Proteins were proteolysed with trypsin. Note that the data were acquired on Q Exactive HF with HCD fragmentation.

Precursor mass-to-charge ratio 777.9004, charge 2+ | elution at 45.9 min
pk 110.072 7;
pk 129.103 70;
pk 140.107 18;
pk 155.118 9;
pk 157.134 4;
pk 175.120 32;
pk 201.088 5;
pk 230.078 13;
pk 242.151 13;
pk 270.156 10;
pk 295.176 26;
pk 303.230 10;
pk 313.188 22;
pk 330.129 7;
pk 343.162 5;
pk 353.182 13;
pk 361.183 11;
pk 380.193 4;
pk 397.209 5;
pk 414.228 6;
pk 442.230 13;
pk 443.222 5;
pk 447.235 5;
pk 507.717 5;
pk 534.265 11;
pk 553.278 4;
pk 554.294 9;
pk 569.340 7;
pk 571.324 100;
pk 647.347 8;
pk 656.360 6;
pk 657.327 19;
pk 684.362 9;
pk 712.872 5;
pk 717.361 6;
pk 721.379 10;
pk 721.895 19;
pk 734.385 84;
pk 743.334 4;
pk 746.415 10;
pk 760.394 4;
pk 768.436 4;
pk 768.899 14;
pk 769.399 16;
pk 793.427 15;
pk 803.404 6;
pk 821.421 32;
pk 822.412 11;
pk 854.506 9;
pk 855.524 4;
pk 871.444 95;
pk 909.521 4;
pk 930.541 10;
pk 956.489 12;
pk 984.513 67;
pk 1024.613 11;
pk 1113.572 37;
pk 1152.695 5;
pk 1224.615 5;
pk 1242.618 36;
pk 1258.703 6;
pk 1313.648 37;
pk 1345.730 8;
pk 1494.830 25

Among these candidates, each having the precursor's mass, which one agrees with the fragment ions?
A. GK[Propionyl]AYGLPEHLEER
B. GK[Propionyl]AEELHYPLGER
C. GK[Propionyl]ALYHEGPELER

B, that is, GK[Propionyl]AEELHYPLGER. In terms of matched b and y ions, the counts are 6 for A, 15 for B and 6 for C.

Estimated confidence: probable, 90%
Fragment assignments:
* 571.324 = y(5)
* 871.444 = y(7)
* 734.385 = y(6)
* 984.513 = y(8)
* 1113.572 = y(9)
* 1313.648 = y(11)
* 1242.618 = y(10)
* 821.421 = b(7)
* 175.120 = y(1)
* 295.176 = b(3)-H2O
* 313.188 = b(3)
* 657.327 = y(11)++
* 769.399 = precursor-NH3++
* 793.427 = a(7)
* 768.899 = precursor-H2O++
* 442.230 = b(4)
* 242.151 = b(2)
* 361.183 = y(3)
* 554.294 = y(5)-NH3
* 684.362 = b(6)
* 110.072 = Imm-H
* 330.129 = internal-AEE
* 656.360 = a(6)
* 717.361 = y(6)-NH3
* 803.404 = b(7)-H2O
* 397.209 = internal-PLGE
* 1224.615 = y(10)-H2O
* 201.088 = internal-AE
* 380.193 = internal-ELH